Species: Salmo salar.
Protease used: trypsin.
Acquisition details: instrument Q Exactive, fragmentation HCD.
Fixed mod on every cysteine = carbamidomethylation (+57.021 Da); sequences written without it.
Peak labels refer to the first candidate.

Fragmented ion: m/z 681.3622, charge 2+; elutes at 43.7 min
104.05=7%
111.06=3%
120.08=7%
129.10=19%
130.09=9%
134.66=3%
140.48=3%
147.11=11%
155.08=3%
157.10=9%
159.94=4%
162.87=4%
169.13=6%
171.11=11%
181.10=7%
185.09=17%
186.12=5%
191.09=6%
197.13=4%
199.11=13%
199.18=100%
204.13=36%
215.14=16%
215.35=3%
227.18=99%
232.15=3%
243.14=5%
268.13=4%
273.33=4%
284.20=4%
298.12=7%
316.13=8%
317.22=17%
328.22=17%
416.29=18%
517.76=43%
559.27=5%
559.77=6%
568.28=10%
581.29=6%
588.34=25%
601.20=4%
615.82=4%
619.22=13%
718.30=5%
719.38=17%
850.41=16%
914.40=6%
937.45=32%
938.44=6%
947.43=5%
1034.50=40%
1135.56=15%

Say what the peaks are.
104.05	imm M
129.10	y1-H2O
130.09	y1-NH3
147.11	y1
157.10	internal PS-CO
171.11	internal LG
181.10	internal TP-H2O
185.09	internal PS
186.12	y2-H2O
197.13	internal LT-H2O
199.11	internal TP
199.18	a2
204.13	y2
215.14	internal LT
227.18	b2
298.12	internal PSM-H2O
316.13	internal PSM
317.22	y3
328.22	b3
416.29	y4
517.76	y10++
559.27	y11-H2O++
559.77	y11-NH3++
568.28	y11++
588.34	y6
615.82	y12-H2O++
619.22	internal PSMMGD
719.38	y7
850.41	y8
937.45	y9
1034.50	y10
1135.56	y11

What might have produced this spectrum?
ILTPSMMGDVLGK, confident